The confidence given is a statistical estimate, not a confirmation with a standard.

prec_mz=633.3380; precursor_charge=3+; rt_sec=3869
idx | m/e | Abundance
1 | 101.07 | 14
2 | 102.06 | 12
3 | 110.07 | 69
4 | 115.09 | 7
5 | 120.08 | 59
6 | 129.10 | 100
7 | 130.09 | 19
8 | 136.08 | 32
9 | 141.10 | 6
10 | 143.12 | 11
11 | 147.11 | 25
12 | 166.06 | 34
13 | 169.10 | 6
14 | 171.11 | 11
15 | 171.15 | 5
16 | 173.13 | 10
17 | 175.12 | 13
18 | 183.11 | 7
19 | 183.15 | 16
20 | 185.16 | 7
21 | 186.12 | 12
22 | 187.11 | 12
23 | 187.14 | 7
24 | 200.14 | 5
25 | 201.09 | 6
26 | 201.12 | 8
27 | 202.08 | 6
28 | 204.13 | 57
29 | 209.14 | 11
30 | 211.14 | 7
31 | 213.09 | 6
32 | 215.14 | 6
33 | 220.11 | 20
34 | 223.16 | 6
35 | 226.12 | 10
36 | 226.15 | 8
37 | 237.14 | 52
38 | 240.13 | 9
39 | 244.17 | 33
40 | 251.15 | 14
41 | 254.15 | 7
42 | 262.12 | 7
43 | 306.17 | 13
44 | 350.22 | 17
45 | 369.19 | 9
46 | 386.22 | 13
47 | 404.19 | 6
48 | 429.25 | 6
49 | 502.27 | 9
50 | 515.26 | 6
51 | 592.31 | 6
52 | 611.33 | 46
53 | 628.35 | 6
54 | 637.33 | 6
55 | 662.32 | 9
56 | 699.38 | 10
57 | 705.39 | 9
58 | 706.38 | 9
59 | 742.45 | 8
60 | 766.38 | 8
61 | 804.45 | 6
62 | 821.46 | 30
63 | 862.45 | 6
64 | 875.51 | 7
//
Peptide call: VHLSAEEKEAVLGLW(+31.99)GK
Est. probability: 0.90
Other candidates: -
Modified residues: dioxidation on W15; Theoretical neutral mass: 1896.9945 Da; Error: -1.2 ppm; Backbone bonds with an ion: 10 of 16; Measured neutral mass: 1896.992 Da
Identified fragments: 102.06 = Imm-E, 110.07 = Imm-H, 129.10 = y(1)-H2O, 130.09 = y(1)-NH3, 147.11 = y(1), 186.12 = y(2)-H2O, 187.11 = y(2)-NH3, 204.13 = y(2), 209.14 = a(2), 237.14 = b(2), 350.22 = b(3), 404.19 = y(3)-H2O, 502.27 = LGLW(+31.99) internal, 592.31 = y(5), 637.33 = b(6), 705.39 = y(6), 766.38 = b(7), 804.45 = y(7), 875.51 = y(8)

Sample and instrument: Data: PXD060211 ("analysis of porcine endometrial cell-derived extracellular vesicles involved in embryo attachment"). The biological material was derived from Sus scrofa domesticus. Protease for the digest: trypsin. The mass spectrometer used for acquisition was Q Exactive.